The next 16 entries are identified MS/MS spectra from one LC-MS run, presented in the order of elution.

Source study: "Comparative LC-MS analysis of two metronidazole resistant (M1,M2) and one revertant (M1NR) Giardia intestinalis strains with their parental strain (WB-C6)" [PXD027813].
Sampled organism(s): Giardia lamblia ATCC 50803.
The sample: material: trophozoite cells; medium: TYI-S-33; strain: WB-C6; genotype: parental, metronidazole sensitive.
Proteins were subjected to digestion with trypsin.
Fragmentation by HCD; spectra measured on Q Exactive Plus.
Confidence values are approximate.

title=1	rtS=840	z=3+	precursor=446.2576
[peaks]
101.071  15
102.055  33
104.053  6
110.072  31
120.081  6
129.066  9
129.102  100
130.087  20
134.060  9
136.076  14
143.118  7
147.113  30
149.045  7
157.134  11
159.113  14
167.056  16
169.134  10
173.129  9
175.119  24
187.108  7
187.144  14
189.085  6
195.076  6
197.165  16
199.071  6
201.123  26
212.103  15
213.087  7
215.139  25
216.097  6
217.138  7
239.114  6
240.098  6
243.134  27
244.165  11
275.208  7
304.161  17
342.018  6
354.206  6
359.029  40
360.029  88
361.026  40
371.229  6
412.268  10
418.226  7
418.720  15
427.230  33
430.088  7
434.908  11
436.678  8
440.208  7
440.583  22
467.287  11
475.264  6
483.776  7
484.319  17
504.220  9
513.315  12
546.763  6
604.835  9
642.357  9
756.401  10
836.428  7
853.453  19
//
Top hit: KIELPNETHKK
Probability: 99%
Elemental formula: C59H101N17O18
Intensity explained: 41%
Precursor neutral mass: 1335.751 Da
Order not shown by the fragments: I2-E3
Annotation:
mz,ion
102.055,imm(E)
110.072,imm(H)
129.102,y1-H2O
130.087,y1-NH3
147.113,y1
275.208,y2
354.206,b3-NH3
371.229,b3
412.268,y3
418.226,y7-H2O++
418.720,y7-NH3++
427.230,y7++
440.583,precursor-NH3+++
467.287,b4-NH3
475.264,y8-NH3++
483.776,y8++
513.315,y4
604.835,y10++
642.357,y5
756.401,y6
836.428,y7-NH3
853.453,y7

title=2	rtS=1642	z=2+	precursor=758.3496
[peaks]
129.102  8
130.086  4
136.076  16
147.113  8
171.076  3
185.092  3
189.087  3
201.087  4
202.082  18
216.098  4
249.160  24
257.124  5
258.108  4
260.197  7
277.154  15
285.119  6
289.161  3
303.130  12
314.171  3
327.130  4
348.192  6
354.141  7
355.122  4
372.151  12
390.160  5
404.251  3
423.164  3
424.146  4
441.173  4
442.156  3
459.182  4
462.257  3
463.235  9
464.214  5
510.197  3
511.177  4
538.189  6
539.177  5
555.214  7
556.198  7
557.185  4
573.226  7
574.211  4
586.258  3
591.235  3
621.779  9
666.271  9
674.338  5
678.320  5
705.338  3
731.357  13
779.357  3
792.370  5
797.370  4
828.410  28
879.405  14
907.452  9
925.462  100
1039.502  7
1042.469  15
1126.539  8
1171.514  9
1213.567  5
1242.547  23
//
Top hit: SNTSSNPPGPDSDLK
Probability: 99%
Elemental formula: C61H98N18O27
Intensity explained: 55%
Precursor neutral mass: 1514.685 Da
Order not shown by the fragments: S1-N2, P10-D11, S12-D13
Annotation:
mz,ion
129.102,y1-H2O
130.086,y1-NH3
147.113,y1
171.076,TS-H2O internal
189.087,TS internal
202.082,b2
216.098,NT internal
260.197,y2
285.119,b3-H2O
303.130,b3
372.151,b4-H2O
390.160,b4
459.182,b5-H2O
462.257,y4
463.235,y9++
464.214,PPGPD internal
573.226,b6-H2O
574.211,b6-NH3
591.235,b6
674.338,y6
731.357,y7
828.410,y8
907.452,y9-H2O
925.462,y9
1039.502,y10
1126.539,y11
1213.567,y12

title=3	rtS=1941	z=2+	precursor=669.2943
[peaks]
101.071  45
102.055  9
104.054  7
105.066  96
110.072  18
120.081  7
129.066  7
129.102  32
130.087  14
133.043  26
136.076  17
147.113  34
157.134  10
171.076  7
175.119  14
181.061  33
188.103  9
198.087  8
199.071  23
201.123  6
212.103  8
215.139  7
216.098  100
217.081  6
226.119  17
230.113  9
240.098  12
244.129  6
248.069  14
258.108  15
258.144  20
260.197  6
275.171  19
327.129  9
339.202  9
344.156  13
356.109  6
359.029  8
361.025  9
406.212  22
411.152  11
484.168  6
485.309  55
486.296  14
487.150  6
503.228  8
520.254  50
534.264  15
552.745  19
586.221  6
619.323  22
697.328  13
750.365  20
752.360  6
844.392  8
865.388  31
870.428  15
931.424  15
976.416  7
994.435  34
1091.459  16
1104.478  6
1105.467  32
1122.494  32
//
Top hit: SQQEDMVNMQK
Probability: 99%
Elemental formula: C52H88N16O21S2
Intensity explained: 56%
Precursor neutral mass: 1336.574 Da
Order not shown by the fragments: S1-Q2
Annotation:
mz,ion
101.071,imm(Q)
102.055,imm(E)
104.054,imm(M)
129.102,y1-H2O
130.087,y1-NH3
147.113,y1
188.103,a2
198.087,b2-H2O
199.071,b2-NH3
216.098,b2
230.113,QE-CO internal
240.098,QE-H2O internal
258.108,QE internal
258.144,y2-NH3
275.171,y2
327.129,b3-NH3
344.156,b3
406.212,y3
503.228,y4-NH3
520.254,y4
552.745,y9-H2O++
619.323,y5
750.365,y6
865.388,y7
976.416,y8-H2O
994.435,y8
1104.478,y9-H2O
1105.467,y9-NH3
1122.494,y9

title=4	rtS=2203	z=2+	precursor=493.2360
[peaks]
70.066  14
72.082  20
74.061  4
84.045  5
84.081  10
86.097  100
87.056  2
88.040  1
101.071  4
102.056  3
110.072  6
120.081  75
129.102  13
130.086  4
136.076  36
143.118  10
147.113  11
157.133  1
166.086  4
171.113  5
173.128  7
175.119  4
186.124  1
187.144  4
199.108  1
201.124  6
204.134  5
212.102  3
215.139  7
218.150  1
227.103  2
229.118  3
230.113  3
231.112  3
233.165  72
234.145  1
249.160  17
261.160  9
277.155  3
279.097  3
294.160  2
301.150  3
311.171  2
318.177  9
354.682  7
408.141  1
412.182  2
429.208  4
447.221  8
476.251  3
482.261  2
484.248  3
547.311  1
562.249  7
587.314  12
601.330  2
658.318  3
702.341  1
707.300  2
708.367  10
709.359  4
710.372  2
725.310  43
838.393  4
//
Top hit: FIYDENGK
Probability: 99%
Elemental formula: C45H64N10O15
Intensity explained: 72%
Precursor neutral mass: 984.457 Da
Order not shown by the fragments: none
Annotation:
mz,ion
84.045,imm(E-H2O)
84.081,imm(K-NH3)
86.097,imm(L/I)
87.056,imm(N)
88.040,imm(D)
102.056,imm(E)
120.081,imm(F)
129.102,y1-H2O
130.086,y1-NH3
136.076,imm(Y)
147.113,y1
186.124,y2-H2O
204.134,y2
233.165,a2
249.160,IY-CO internal
261.160,b2
277.155,IY internal
279.097,YD internal
301.150,y3-NH3
318.177,y3
408.141,YDE internal
429.208,y4-H2O
447.221,y4
562.249,y5
707.300,y6-H2O
725.310,y6
838.393,y7

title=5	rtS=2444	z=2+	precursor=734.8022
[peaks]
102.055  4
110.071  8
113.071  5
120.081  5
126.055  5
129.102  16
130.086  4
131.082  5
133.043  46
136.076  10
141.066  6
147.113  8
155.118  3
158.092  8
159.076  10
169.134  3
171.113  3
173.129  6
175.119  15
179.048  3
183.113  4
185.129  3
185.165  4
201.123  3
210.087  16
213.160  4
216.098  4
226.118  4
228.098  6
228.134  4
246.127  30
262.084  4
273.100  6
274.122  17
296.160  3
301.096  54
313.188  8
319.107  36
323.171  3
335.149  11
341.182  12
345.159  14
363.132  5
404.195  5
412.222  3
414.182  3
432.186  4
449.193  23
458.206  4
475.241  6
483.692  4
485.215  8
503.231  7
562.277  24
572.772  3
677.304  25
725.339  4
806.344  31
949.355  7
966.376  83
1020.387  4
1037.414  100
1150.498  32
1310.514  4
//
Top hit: GTC[+57.0215]LAC[+57.0215]EDINC[+57.0215]R
Probability: 99%
Elemental formula: C55H93N19O22S3
Intensity explained: 76%
Precursor neutral mass: 1467.590 Da
Order not shown by the fragments: G1-T2
Annotation:
mz,ion
102.055,imm(E)
131.082,a2
133.043,imm(C(cam))
141.066,b2-H2O
158.092,y1-NH3
159.076,b2
175.119,y1
185.129,LA internal
228.134,IN internal
246.127,C[+57.0215]L-CO internal
262.084,TC[+57.0215] internal
274.122,C[+57.0215]L internal
301.096,b3-H2O
319.107,b3
335.149,y2
345.159,C[+57.0215]LA internal
414.182,b4-H2O
449.193,y3
483.692,y7++
485.215,b5-H2O
503.231,b5
562.277,y4
677.304,y5
806.344,y6
949.355,y7-NH3
966.376,y7
1020.387,y8-NH3
1037.414,y8
1150.498,y9

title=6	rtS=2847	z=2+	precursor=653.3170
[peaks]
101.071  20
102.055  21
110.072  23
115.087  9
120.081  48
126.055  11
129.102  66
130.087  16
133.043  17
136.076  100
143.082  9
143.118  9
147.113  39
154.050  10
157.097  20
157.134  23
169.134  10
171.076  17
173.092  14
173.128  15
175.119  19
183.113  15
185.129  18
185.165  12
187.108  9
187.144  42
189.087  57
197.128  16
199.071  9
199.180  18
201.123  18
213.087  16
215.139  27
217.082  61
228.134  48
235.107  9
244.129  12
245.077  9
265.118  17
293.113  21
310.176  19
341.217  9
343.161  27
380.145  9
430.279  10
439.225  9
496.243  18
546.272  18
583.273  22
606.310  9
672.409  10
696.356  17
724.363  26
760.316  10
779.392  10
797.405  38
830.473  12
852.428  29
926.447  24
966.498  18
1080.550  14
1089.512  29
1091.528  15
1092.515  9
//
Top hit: EDSGSSAEIAALR
Probability: 90%
Elemental formula: C52H88N16O23
Intensity explained: 10%
Precursor neutral mass: 1304.619 Da
Order not shown by the fragments: E1-D2, S3-S5, S6-A7, E8-I9, A10-L12
Annotation:
mz,ion
102.055,a1
175.119,y1
217.082,a2
245.077,b2
430.279,y4
672.409,y6
830.473,y8

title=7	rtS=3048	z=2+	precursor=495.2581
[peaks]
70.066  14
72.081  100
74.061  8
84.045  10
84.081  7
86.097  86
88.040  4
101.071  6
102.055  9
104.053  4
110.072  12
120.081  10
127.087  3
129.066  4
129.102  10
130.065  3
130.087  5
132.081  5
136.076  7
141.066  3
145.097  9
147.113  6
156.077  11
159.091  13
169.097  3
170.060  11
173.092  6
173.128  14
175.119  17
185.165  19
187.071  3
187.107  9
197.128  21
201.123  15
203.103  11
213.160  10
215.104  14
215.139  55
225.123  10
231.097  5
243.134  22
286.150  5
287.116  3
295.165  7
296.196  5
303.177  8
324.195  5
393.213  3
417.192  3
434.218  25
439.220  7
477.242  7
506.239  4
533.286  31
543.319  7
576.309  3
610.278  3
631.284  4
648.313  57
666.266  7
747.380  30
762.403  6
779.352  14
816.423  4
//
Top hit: ELVDVMQR
Probability: 99%
Elemental formula: C41H72N12O14S
Intensity explained: 65%
Precursor neutral mass: 988.502 Da
Order not shown by the fragments: E1-L2
Annotation:
mz,ion
72.081,imm(V)
84.045,imm(E-H2O)
86.097,imm(L/I)
88.040,imm(D)
101.071,imm(Q)
102.055,a1
104.053,imm(M)
175.119,y1
185.165,LV-CO internal
187.107,VD-CO internal
213.160,LV internal
215.104,VD internal
215.139,a2
225.123,b2-H2O
243.134,b2
286.150,y2-NH3
303.177,y2
324.195,b3-H2O
417.192,y3-NH3
434.218,y3
439.220,b4-H2O
533.286,y4
631.284,y5-NH3
648.313,y5
747.380,y6

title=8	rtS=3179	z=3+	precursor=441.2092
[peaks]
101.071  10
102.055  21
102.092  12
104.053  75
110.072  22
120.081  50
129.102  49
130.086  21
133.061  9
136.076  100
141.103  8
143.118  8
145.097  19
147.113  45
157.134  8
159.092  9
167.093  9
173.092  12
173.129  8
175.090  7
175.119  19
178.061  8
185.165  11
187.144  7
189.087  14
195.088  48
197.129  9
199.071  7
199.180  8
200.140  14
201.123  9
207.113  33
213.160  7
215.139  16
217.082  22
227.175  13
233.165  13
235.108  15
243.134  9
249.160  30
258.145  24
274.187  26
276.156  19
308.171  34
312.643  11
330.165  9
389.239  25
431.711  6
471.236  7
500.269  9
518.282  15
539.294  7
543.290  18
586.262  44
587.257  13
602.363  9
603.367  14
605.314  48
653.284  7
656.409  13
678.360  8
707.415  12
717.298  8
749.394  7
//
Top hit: GHLYDMSELEK
Probability: 99%
Elemental formula: C57H88N14O20S
Intensity explained: 58%
Precursor neutral mass: 1320.606 Da
Order not shown by the fragments: G1-H2
Annotation:
mz,ion
102.055,imm(E)
104.053,imm(M)
110.072,imm(H)
129.102,y1-H2O
130.086,y1-NH3
136.076,imm(Y)
147.113,y1
167.093,a2
189.087,SE-CO internal
195.088,b2
199.071,SE-H2O internal
215.139,EL-CO internal
217.082,SE internal
243.134,EL internal
258.145,y2-H2O
276.156,y2
308.171,b3
330.165,SEL internal
389.239,y3
471.236,b4
500.269,y4-H2O
518.282,y4
586.262,b5
605.314,y5
717.298,b6

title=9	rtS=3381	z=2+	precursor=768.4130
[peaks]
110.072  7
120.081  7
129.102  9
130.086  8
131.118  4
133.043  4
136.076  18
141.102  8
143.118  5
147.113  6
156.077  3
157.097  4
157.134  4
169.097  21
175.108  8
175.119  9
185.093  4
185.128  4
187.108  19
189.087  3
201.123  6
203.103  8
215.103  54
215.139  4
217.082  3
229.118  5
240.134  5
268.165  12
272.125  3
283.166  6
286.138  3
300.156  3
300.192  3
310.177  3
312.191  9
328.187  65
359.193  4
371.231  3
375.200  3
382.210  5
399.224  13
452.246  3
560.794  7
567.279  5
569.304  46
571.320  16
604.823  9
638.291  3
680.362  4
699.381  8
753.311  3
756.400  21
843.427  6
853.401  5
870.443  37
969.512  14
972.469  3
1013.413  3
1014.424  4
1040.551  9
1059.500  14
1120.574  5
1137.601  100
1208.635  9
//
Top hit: DVLAPAVNGGAPVAER
Probability: 99%
Elemental formula: C66H110N20O22
Intensity explained: 73%
Precursor neutral mass: 1534.811 Da
Order not shown by the fragments: D1-V2, G10-A11, P12-V13, A14-E15
Annotation:
mz,ion
141.102,AP-CO internal
157.134,LA-CO internal
169.097,AP internal
175.119,y1
185.128,LA internal
187.108,a2
215.103,b2
240.134,APA internal
268.165,PAV internal
300.156,VAE internal
300.192,a3
310.177,b3-H2O
328.187,b3
371.231,a4
375.200,y3
382.210,PAVN internal
399.224,b4
560.794,y12-NH3++
569.304,y12++
571.320,y5
604.823,y13++
699.381,y7
756.400,y8
870.443,y9
969.512,y10
1040.551,y11
1120.574,y12-NH3
1137.601,y12
1208.635,y13

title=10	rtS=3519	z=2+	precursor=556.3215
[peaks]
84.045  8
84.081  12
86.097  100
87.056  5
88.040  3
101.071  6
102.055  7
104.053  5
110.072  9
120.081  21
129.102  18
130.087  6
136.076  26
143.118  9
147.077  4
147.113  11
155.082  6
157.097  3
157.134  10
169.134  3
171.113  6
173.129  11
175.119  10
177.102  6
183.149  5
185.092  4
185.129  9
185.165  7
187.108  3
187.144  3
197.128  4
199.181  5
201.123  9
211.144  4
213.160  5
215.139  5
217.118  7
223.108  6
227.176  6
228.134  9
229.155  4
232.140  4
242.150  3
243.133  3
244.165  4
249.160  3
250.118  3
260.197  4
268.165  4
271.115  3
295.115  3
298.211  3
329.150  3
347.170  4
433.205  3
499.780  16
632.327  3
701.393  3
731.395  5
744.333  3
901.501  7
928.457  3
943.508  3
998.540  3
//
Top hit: IPGIVDQELK
Probability: 99%
Elemental formula: C50H86N12O16
Intensity explained: 45%
Precursor neutral mass: 1110.628 Da
Order not shown by the fragments: D6-E8
Annotation:
mz,ion
84.045,imm(E-H2O)
84.081,imm(K-NH3)
86.097,imm(L/I)
88.040,imm(D)
101.071,imm(Q)
102.055,imm(E)
129.102,y1-H2O
130.087,y1-NH3
147.113,y1
183.149,a2
211.144,b2
260.197,y2
268.165,b3
499.780,y9++
632.327,y5
731.395,y6
901.501,y8

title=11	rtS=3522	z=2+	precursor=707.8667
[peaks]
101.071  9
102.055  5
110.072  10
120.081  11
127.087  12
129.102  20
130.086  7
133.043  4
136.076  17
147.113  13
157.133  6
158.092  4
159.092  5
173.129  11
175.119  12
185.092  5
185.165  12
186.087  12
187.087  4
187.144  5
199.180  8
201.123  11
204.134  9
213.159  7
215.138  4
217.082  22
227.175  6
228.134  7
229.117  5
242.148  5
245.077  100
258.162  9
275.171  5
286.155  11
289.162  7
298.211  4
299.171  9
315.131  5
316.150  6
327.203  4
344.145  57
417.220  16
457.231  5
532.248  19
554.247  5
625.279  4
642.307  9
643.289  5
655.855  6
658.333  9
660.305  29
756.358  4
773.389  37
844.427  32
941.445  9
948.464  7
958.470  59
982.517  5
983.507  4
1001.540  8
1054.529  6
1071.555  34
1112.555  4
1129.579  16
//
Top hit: VWFYRPYQAGK
Probability: 90%
Elemental formula: C70H95N17O15
Intensity explained: 18%
Precursor neutral mass: 1413.719 Da
Order not shown by the fragments: Y4-Q8
Annotation:
mz,ion
101.071,imm(Q)
120.081,imm(F)
129.102,y1-H2O
130.086,y1-NH3
136.076,imm(Y)
147.113,y1
159.092,imm(W)
204.134,y2
258.162,a2
275.171,y3
286.155,b2
658.333,y10++
982.517,y8
1112.555,y9-NH3
1129.579,y9
Probable second peptide in the scan: DEVLNALQDQNR, charge 2, m/z 707.85; its peaks: y1 175.119, b2 245.077, y2 289.162, b3 344.145, y3 417.220, b4 457.231, y4 532.248, b6 642.307, y5 660.305, y6 773.389, y7 844.427, y8 958.470, y9 1071.555

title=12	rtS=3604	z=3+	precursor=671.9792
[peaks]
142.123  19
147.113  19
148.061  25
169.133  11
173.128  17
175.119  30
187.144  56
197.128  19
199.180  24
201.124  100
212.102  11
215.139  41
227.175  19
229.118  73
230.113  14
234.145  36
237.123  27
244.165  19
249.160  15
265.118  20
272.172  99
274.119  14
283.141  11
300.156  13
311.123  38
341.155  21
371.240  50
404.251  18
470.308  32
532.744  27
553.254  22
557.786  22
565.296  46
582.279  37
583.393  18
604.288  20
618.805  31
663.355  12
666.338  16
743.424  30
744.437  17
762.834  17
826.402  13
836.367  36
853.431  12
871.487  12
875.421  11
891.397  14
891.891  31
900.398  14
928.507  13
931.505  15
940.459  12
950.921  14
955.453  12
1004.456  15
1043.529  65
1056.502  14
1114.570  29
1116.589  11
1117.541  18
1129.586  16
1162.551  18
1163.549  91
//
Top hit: LTQFDTDHTEYMQGISK
Probability: 99%
Elemental formula: C87H132N22O31S
Intensity explained: 21%
Precursor neutral mass: 2012.916 Da
Order not shown by the fragments: D5-H8, E10-Y11, M12-Q13, G14-I15
Annotation:
mz,ion
147.113,y1
187.144,a2
197.128,b2-H2O
215.139,b2
234.145,y2
404.251,y4
663.355,y6
762.834,y13++
836.367,y14++
891.397,y15-H2O++
891.891,y15-NH3++
900.398,y15++
950.921,y16++
955.453,y8
1056.502,y9

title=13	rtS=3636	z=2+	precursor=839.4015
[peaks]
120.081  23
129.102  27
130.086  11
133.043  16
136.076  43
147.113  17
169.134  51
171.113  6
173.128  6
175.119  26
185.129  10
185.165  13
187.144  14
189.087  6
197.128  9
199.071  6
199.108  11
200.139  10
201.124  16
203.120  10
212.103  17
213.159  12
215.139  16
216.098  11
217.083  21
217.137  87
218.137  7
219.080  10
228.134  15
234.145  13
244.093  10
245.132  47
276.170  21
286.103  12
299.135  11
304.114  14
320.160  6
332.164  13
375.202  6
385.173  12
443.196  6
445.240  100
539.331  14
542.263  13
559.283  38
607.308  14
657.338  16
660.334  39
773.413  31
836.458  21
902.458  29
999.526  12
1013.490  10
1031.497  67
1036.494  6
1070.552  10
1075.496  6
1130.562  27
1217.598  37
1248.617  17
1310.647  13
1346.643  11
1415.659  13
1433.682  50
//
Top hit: IMSESVEELTNPNSK
Probability: 99%
Elemental formula: C69H116N18O28S
Intensity explained: 63%
Precursor neutral mass: 1676.788 Da
Order not shown by the fragments: I1-M2, P12-N13
Annotation:
mz,ion
129.102,y1-H2O
130.086,y1-NH3
147.113,y1
187.144,LT-CO internal
189.087,SE-CO internal
197.128,LT-H2O internal
199.071,SE-H2O internal
212.103,NP internal
215.139,LT internal
216.098,TN internal
217.083,SE internal
217.137,a2
219.080,MS internal
234.145,y2
245.132,b2
286.103,SES-H2O internal
299.135,PNS internal
304.114,SES internal
332.164,b3
443.196,b4-H2O
445.240,y4
559.283,y5
660.334,y6
773.413,y7
902.458,y8
1013.490,y9-H2O
1031.497,y9
1130.562,y10
1217.598,y11
1346.643,y12
1415.659,y13-H2O
1433.682,y13

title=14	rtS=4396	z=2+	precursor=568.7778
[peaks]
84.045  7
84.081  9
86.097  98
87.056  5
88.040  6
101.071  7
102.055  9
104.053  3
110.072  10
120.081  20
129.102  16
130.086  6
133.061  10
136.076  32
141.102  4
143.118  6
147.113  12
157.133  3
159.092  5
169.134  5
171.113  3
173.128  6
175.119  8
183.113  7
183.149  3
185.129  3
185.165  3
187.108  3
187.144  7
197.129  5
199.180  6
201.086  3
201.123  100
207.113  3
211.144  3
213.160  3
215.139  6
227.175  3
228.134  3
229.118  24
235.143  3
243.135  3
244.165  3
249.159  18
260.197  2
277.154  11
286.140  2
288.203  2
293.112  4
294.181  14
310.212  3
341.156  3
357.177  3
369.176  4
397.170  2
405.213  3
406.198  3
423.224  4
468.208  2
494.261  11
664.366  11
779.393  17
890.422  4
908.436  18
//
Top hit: DLEDGIAEFK
Probability: 99%
Elemental formula: C50H77N11O19
Intensity explained: 69%
Precursor neutral mass: 1135.541 Da
Order not shown by the fragments: D1-L2, G5-I6
Annotation:
mz,ion
84.045,imm(E-H2O)
84.081,imm(K-NH3)
86.097,imm(L/I)
88.040,a1
102.055,imm(E)
120.081,imm(F)
129.102,y1-H2O
130.086,y1-NH3
143.118,GI-CO internal
147.113,y1
157.133,IA-CO internal
171.113,GI internal
185.129,IA internal
201.086,AE internal
201.123,a2
215.139,LE-CO internal
229.118,b2
243.135,LE internal
277.154,y2-NH3
286.140,DGI internal
294.181,y2
357.177,DGIA internal
405.213,y3-H2O
406.198,y3-NH3
423.224,y3
494.261,y4
664.366,y6
779.393,y7
890.422,y8-H2O
908.436,y8

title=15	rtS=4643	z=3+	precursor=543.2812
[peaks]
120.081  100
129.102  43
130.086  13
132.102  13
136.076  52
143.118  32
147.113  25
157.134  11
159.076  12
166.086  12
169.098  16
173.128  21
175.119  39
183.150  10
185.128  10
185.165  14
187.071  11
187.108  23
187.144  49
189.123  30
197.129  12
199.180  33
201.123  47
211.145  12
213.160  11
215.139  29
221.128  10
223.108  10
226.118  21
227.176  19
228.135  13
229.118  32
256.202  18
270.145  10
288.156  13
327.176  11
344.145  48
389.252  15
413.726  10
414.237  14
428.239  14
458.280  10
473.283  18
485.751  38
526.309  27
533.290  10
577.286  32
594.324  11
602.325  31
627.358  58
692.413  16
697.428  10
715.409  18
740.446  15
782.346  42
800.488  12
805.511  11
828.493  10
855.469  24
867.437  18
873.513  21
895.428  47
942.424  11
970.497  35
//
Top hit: ENELQGEIIELQGR
Probability: 90%
Elemental formula: C68H114N20O26
Intensity explained: 8%
Precursor neutral mass: 1626.822 Da
Order not shown by the fragments: E1-E7, L11-G13
Annotation:
mz,ion
175.119,y1
473.283,y4
602.325,y5
715.409,y6
828.493,y7

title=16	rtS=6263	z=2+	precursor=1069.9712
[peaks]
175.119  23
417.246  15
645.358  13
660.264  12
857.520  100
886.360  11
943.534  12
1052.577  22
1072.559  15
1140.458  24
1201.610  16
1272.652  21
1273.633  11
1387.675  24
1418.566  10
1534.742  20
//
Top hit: DSTGDEFDAEENALEVLER
Probability: 99%
Elemental formula: C88H135N23O39
Intensity explained: 42%
Precursor neutral mass: 2137.928 Da
Order not shown by the fragments: D1-E6, E11-L14, E15-V16, L17-E18
Annotation:
mz,ion
175.119,y1
417.246,y3
645.358,y5
1072.559,y9
1201.610,y10
1272.652,y11
1387.675,y12
1534.742,y13